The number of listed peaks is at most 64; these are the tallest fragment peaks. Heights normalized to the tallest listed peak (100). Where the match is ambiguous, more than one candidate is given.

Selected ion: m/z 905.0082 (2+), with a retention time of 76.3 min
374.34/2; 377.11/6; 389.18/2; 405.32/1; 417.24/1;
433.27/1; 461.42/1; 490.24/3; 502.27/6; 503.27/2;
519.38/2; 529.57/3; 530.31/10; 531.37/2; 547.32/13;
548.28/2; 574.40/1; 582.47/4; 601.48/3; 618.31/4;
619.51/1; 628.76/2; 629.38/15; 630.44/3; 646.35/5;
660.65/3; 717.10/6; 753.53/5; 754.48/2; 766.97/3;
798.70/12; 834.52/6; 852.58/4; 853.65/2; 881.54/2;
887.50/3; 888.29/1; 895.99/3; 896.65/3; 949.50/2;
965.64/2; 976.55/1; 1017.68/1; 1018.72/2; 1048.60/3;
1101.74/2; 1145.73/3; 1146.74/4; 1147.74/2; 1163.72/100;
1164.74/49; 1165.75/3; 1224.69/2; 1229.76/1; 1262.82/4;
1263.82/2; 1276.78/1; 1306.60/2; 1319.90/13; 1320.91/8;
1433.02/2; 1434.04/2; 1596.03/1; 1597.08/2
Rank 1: [Carbamidomethyl]-GVYLGVPTLVNQHGAVK
Chance of being right: 0.65
Other contenders: anything else, 0.35
Ions assigned:
mz,ion
374.34,y4+
377.11,b3+
490.24,b4+
530.31,b5-NH3+
531.37,b5-NH3+ iso1
547.32,b5+
548.28,b5+ iso1
582.47,y11++
618.31,a6+
629.38,b6-NH3+
630.44,b6-NH3+ iso1
646.35,b6+
660.65,y13++
717.10,y14++
753.53,y7+
754.48,y7+ iso1
798.70,y15++
834.52,y8-H2O+
852.58,y8+
853.65,y8+ iso1
895.99,prec-H2O++
1048.60,y10-H2O+
1145.73,y11-H2O+
1146.74,y11-NH3+
1147.74,y11-NH3+ iso1
1163.72,y11+
1164.74,y11+ iso1
1262.82,y12+
1263.82,y12+ iso1
1319.90,y13+
1320.91,y13+ iso1
1433.02,y14+
1434.04,y14+ iso1

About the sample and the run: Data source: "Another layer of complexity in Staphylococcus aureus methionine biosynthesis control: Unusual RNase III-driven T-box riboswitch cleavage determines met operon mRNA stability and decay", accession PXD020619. Taxon: Staphylococcus aureus subsp. aureus str. Newman. The sample: strain: Newman; material: cells; medium: chemically defined medium without methionine; treatment: methionine addition after methionine deprivation; dose: 10 mM methionine; time: 240 min after methionine addition; method: Orbitrap Elite, label-free. Protease used: trypsin. How were the ions fragmented? By CID. MS2 resolution: low (0.5 m/z tolerance).